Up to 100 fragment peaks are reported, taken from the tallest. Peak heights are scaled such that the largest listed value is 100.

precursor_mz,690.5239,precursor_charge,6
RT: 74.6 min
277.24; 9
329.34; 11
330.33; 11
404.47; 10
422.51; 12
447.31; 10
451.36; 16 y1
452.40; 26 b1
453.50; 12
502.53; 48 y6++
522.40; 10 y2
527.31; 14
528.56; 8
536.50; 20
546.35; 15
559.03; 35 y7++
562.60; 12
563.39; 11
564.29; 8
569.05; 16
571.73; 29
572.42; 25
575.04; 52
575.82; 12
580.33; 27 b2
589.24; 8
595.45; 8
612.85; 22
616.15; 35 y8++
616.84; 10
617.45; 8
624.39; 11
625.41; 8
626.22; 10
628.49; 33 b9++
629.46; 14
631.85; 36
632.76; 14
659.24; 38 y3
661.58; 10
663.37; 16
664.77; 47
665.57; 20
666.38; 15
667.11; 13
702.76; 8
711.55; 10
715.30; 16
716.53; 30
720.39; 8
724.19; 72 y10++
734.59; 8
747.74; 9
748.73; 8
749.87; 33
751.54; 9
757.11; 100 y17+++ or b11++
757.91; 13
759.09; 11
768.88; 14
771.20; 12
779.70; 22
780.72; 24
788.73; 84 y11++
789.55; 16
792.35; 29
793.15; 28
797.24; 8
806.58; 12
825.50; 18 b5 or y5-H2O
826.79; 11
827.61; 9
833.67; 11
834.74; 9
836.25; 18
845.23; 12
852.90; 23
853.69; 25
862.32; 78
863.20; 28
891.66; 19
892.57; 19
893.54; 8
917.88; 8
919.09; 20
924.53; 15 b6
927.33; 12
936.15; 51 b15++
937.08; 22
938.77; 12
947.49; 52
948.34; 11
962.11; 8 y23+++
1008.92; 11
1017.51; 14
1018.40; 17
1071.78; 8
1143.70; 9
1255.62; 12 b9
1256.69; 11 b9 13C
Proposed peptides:
  (itraq8)-FQSSAVM(ox)ALQEASEAYLVGLFEDTNLC(cam)AIHAK(itraq8) - near certain
Modifications: an iTRAQ 8-plex tag on the N-terminus, oxidation on M7, carbamidomethylation on C27 and an iTRAQ 8-plex tag on K32
Calculated mass: 4137.1012 Da
Error: -0.4 ppm
Cleavages seen: 13 of 31
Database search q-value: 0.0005
Source protein: Histone H3 (H3c13, A6KLN8)
Residues: 85-116
Precursor neutral mass: 4137.100 Da

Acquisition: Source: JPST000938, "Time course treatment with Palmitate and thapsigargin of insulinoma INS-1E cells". The sample was taken from Rattus rattus. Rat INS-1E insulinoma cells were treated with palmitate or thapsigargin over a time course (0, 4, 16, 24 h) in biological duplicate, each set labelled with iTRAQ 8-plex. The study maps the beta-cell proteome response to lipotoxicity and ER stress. Experimental condition: material: INS-1E insulinoma cells; strain: INS-1E. The digest was prepared with trypsin. How were the spectra acquired? On LTQ Orbitrap Velos, using CID. Fragment tolerance: 0.5 m/z.